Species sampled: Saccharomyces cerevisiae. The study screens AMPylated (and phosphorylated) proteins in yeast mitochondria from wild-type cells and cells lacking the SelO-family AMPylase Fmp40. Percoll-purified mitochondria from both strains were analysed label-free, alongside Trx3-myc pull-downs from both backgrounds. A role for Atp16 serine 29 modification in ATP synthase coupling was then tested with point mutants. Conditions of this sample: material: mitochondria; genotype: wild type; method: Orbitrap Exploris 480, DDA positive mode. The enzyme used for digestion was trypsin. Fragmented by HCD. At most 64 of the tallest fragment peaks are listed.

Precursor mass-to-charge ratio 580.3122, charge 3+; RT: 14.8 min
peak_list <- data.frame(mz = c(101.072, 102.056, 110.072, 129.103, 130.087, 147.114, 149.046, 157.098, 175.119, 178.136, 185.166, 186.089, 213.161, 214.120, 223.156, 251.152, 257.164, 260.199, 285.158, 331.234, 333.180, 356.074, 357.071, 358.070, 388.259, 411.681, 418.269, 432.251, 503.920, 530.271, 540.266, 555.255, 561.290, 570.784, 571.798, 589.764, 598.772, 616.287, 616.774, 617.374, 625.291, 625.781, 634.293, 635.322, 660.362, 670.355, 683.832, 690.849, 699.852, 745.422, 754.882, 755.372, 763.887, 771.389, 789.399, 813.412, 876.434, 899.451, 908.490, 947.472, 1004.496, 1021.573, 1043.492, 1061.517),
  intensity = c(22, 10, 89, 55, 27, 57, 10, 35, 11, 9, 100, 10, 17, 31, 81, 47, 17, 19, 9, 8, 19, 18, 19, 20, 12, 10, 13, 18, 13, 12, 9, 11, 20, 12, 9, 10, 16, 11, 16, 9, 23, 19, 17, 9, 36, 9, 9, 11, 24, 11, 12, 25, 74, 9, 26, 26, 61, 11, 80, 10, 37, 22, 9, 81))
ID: LVQENSRDHIESAIK
Match confidence: 99%
Theoretical neutral mass: 1737.9010 Da
Precursor error: +7.9 ppm
Cleavages seen: 9 of 14
Protein match: Small ribosomal subunit protein mS47 (EHD3, P28817)
Organism: Saccharomyces cerevisiae
Residues whose order the peaks leave open: N5-H9, I10-E11
Ions assigned: 147.114 y1 +K, 260.199 y2 +I, 331.234 y3 +A, 418.269 y4 +S, 635.322 y11^2+, 699.852 y12^2+ +E, 763.887 y13^2+ +Q, 813.412 y14^2+ +V, 213.161 b2 +LV, 540.266 b9^2+, 129.103 y1-18, 130.087 y1-17, 690.849 y12-18^2+, 754.882 y13-18^2+, 755.372 y13-17^2+, 1061.517 b9-18, 185.166 a2, 101.072 imm Q, 102.056 imm E, 110.072 imm H